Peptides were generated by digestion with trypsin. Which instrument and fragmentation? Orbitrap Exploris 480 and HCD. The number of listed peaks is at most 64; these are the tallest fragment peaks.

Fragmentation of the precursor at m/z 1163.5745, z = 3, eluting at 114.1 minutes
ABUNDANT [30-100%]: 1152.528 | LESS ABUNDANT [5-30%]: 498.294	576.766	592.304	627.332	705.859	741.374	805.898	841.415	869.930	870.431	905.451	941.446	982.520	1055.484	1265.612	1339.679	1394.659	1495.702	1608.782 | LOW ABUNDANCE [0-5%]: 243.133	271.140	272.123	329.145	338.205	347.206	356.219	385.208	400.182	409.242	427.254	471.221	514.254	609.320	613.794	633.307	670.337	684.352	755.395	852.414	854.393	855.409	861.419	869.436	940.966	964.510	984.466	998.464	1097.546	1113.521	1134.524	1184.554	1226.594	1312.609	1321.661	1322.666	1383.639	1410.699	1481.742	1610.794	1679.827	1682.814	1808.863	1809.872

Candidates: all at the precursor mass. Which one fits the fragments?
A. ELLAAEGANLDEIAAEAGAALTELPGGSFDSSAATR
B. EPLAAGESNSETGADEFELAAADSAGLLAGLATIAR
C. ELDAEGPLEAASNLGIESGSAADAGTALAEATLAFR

Answer: A

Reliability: secure, 99%
Ions assigned:
| m/z | ion |
|---|---|
| 243.133 | b2 |
| 271.140 | AGAA internal |
| 272.123 | AAE internal |
| 329.145 | AAEG internal |
| 338.205 | b3-18 |
| 347.206 | y3 |
| 356.219 | b3 |
| 385.208 | LAAE internal |
| 409.242 | b4-18 |
| 427.254 | b4 |
| 471.221 | y9^2+ |
| 498.294 | b5 |
| 576.766 | y12^2+ |
| 592.304 | y6 |
| 609.320 | b6-18 |
| 627.332 | b6 |
| 633.307 | y13^2+ |
| 684.352 | b7 |
| 755.395 | b8 |
| 852.414 | b9-17 |
| 854.393 | y8 |
| 869.436 | b9 |
| 941.446 | y9 |
| 964.510 | b10-18 |
| 982.520 | b10 |
| 998.464 | y10 |
| 1055.484 | y11 |
| 1097.546 | b11 |
| 1134.524 | y12-18 |
| 1152.528 | y12 |
| 1226.594 | b12 |
| 1265.612 | y13 |
| 1321.661 | b13-18 |
| 1322.666 | b13-17 |
| 1339.679 | b13 |
| 1394.659 | y14 |
| 1410.699 | b14 |
| 1481.742 | b15 |
| 1495.702 | y15 |
| 1608.782 | y16 |
| 1610.794 | b16 |
| 1679.827 | y17 |
| 1809.872 | b19 |